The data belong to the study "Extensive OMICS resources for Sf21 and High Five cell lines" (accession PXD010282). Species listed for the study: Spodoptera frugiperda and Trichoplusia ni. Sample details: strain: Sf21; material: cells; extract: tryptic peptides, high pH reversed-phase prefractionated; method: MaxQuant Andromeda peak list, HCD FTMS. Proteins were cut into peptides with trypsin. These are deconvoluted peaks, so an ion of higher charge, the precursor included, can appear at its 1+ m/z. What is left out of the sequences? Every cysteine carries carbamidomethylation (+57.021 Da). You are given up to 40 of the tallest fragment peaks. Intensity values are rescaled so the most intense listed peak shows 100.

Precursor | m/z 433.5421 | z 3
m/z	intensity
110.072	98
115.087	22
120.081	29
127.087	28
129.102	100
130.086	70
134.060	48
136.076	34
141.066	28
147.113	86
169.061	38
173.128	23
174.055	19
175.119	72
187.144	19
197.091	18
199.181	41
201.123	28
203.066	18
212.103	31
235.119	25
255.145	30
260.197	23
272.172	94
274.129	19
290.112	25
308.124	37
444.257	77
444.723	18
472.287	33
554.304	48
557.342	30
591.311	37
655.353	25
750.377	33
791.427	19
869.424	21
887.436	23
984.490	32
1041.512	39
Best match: EGAGPHNW(+31.99)GTLK 0.85
Modifications: dioxidation on W8 | Precursor mass error: -0.5 ppm | Intensity explained: 38% | Bond coverage: 6 of 11 | Order not fixed by the main ion series: E1-A3, N7-T10
Labelled peaks:
y1	147.113
y2	260.197
y6	750.377
y7	887.436
y8	984.490
y9	1041.512
y1-H2O	129.102
y1-NH3	130.086
y4-NH3++	201.123
y7-H2O	869.424
b2-H2O	169.061
imm H	110.072